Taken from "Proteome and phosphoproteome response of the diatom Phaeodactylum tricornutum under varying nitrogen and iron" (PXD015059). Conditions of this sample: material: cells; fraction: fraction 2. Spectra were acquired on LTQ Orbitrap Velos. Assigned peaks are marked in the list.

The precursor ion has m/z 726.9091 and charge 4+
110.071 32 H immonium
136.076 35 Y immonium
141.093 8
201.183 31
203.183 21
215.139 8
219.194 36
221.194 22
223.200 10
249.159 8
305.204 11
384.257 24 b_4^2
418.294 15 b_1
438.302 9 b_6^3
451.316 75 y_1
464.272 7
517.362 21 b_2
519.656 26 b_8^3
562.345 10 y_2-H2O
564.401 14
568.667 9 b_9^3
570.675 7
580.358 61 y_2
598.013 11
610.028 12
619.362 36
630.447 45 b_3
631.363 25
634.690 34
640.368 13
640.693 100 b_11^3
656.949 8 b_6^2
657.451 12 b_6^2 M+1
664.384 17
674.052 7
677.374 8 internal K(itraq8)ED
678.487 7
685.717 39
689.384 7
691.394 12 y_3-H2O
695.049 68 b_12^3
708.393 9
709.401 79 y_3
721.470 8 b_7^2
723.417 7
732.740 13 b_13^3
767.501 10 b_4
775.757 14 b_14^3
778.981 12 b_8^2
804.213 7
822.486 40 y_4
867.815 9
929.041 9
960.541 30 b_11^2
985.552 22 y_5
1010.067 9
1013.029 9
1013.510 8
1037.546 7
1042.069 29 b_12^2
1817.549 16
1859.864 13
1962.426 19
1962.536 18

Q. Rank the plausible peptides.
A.
- (itraq8)-IVLHLK(itraq8)EDM(ox)SEYLEEK(itraq8), confident, 99%

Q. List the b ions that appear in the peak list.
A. b1, b2, b3, b4, b6, b7, b8, b9, b11, b12, b13 and b14.

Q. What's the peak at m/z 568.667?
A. The m/z 568.667 peak is b_9^3, meaning the first 9 residues (IVLHLKEDM), charge 3+.